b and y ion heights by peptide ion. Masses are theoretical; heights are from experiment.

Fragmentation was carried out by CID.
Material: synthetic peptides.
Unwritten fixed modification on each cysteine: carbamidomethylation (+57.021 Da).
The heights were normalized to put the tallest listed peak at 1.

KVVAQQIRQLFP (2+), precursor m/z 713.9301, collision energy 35
#1 (228.17,0.002) (b2)
#2 (263.14,0.011) (y2)
#3 (327.24,0.003) (b3)
#4 (376.22,0.001) (y3)
#5 (384.24,0.002) (b7²⁺)
#6 (387.24,0.001) (y6²⁺)
#7 (398.28,0.008) (b4)
#8 (451.27,0.001) (y7²⁺)
#9 (462.29,0.004) (b8²⁺)
#10 (504.28,0.012) (y4)
#11 (515.30,0.001) (y8²⁺)
#12 (526.32,0.022) (b9²⁺)
#13 (526.33,0.022) (b5)
#14 (550.81,0.003) (y9²⁺)
#15 (582.86,0.124) (b10²⁺)
#16 (600.35,0.037) (y10²⁺)
#17 (649.88,0.008) (y11²⁺)
#18 (654.39,0.009) (b6)
#19 (656.40,1.000) (b11²⁺)
#20 (660.38,0.029) (y5)
#21 (767.48,0.016) (b7)
#22 (773.47,0.009) (y6)
#23 (901.53,0.010) (y7)
#24 (923.58,0.009) (b8)
#25 (1029.58,0.008) (y8)
#26 (1051.64,0.004) (b9)
#27 (1100.62,0.011) (y9)
#28 (1164.72,0.033) (b10)
#29 (1199.69,0.014) (y10)
#30 (1298.76,0.005) (y11)
#31 (1311.79,0.010) (b11)

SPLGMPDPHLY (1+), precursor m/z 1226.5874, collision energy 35
#1 (355.20,0.008) (b4)
#2 (432.22,0.046) (y3)
#3 (486.24,0.162) (b5)
#4 (529.28,1.000) (y4)
#5 (583.29,0.009) (b6)
#6 (644.30,0.006) (y5)
#7 (698.32,0.309) (b7)
#8 (741.36,0.510) (y6)
#9 (795.37,0.002) (b8)
#10 (872.40,0.084) (y7)
#11 (929.42,0.568) (y8)
#12 (932.43,0.233) (b9)
#13 (1042.50,0.334) (y9)
#14 (1045.51,0.994) (b10)
#15 (1139.56,0.057) (y10)

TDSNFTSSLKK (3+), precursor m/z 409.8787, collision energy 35
#1 (147.11,0.008) (y1)
#2 (194.65,0.001) (y3²⁺)
#3 (217.08,0.104) (b2)
#4 (238.17,0.005) (y4²⁺)
#5 (275.21,0.005) (y2)
#6 (281.68,0.022) (y5²⁺)
#7 (304.11,0.004) (b3)
#8 (332.21,0.025) (y6²⁺)
#9 (388.29,0.014) (y3)
#10 (405.74,0.003) (y7²⁺)
#11 (418.16,0.005) (b4)
#12 (462.76,0.025) (y8²⁺)
#13 (475.32,0.023) (y4)
#14 (506.28,1.000) (y9²⁺)
#15 (541.26,0.014) (b10²⁺)
#16 (562.36,0.075) (y5)
#17 (563.79,0.167) (y10²⁺)
#18 (565.23,0.025) (b5)
#19 (663.40,0.018) (y6)
#20 (666.27,0.002) (b6)
#21 (753.30,0.001) (b7)
#22 (810.47,0.008) (y7)
#23 (840.34,0.001) (b8)
#24 (924.51,0.001) (y8)
#25 (953.42,0.001) (b9)

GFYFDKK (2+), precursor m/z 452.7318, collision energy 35
#1 (147.11,0.080) (y1)
#2 (205.10,0.149) (b2)
#3 (275.21,0.761) (y2)
#4 (350.69,0.388) (y5²⁺)
#5 (368.16,0.216) (b3)
#6 (390.23,0.098) (y3)
#7 (424.22,0.117) (y6²⁺)
#8 (515.23,0.053) (b4)
#9 (537.30,0.459) (y4)
#10 (630.26,0.577) (b5)
#11 (700.37,1.000) (y5)
#12 (758.35,0.021) (b6)
#13 (847.43,0.001) (y6)

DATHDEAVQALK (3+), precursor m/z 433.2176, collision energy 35
#1 (147.11,0.046) (y1)
#2 (166.12,0.002) (y3²⁺)
#3 (187.07,0.145) (b2)
#4 (213.09,0.059) (b4²⁺)
#5 (230.15,0.071) (y4²⁺)
#6 (260.20,0.062) (y2)
#7 (279.68,0.123) (y5²⁺)
#8 (288.12,0.011) (b3)
#9 (315.20,0.038) (y6²⁺)
#10 (331.23,0.177) (y3)
#11 (335.13,0.077) (b6²⁺)
#12 (370.65,0.165) (b7²⁺)
#13 (379.72,0.037) (y7²⁺)
#14 (420.18,0.296) (b8²⁺)
#15 (425.18,0.168) (b4)
#16 (437.24,0.003) (y8²⁺)
#17 (459.29,0.647) (y4)
#18 (484.21,0.059) (b9²⁺)
#19 (505.77,0.053) (y9²⁺)
#20 (519.73,0.104) (b10²⁺)
#21 (540.20,0.047) (b5)
#22 (556.29,1.000) (y10²⁺)
#23 (558.36,0.267) (y5)
#24 (576.27,0.063) (b11²⁺)
#25 (591.81,0.080) (y11²⁺)
#26 (629.40,0.083) (y6)
#27 (669.25,0.048) (b6)
#28 (740.28,0.270) (b7)
#29 (758.44,0.010) (y7)
#30 (839.35,0.031) (b8)
#31 (873.47,0.011) (y8)
#32 (967.41,0.001) (b9)
#33 (1038.45,0.006) (b10)